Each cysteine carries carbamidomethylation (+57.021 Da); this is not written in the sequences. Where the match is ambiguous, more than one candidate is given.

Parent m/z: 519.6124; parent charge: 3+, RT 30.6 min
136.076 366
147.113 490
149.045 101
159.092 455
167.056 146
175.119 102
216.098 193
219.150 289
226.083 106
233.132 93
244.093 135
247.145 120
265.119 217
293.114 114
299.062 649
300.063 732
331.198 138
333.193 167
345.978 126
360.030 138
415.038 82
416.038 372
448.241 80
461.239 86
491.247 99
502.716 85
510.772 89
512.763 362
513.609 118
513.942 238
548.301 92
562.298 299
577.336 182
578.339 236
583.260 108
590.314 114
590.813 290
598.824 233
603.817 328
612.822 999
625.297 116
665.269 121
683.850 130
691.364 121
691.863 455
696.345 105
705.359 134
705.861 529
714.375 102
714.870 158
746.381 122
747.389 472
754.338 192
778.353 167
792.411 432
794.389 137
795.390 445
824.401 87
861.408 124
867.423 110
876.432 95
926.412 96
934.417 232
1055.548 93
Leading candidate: RELRPNEEVTWK (prob. 90%)
Matched intensity: 32%
Bonds covered: 5 of 11
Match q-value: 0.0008
Protein: NADH dehydrogenase [ubiquinone] 1 beta subcomplex subunit 1 (LOC100754039, A0A9J7G2U0)
Protein positions: 51-62
Precursor neutral mass: 1555.815 Da
Stretches of unproven order: R1-E7
Fragment matches:
y1 147.113
y2 333.193
b7++ 448.241
b8++ 512.763
b9++ 562.298
b10++ 612.822
b11++ 705.861
y11-H2O++ 691.863
b10-H2O++ 603.817
parent-H2O+++ 513.609
parent-NH3+++ 513.942
imm. W 159.092
Probable second peptide in the scan: VFTTVGSAEK (2+), giving b2 247.145, y5 491.247, y6 590.314, y7 691.364, y8 792.411

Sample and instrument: In terms of species, the sample is from Cricetulus griseus. Recorded for this sample: strain: CHO-K1GS (non-antibody producing); material: cell pellet; medium: CD FortiCHO with 4 mM L-glutamine; treatment: cycloheximide before harvest; dose: 100 µg/ml for 5 min; time: 96 h (exponential phase). Protein cleavage by trypsin. Instrument: Orbitrap Eclipse, HCD.